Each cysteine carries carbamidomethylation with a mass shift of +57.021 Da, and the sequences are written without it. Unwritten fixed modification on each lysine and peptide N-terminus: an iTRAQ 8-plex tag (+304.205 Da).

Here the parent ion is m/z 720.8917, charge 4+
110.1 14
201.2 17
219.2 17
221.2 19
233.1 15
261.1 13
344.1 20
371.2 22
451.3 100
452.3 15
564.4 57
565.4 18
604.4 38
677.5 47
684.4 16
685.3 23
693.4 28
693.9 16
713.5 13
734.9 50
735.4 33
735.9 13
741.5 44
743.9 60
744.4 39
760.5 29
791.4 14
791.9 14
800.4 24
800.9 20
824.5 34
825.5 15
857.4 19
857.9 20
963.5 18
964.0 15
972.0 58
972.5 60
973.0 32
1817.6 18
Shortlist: not identified
Precursor neutral mass: 2879.538 Da

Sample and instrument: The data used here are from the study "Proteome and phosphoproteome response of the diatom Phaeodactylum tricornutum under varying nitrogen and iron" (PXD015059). Material from Phaeodactylum tricornutum was analysed. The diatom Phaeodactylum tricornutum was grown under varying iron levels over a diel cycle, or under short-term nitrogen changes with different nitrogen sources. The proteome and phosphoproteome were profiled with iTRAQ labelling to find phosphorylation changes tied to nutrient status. The sample: material: cells; fraction: fraction 4. Data acquired on LTQ Orbitrap Velos. MS2 resolution: low (0.5 m/z tolerance).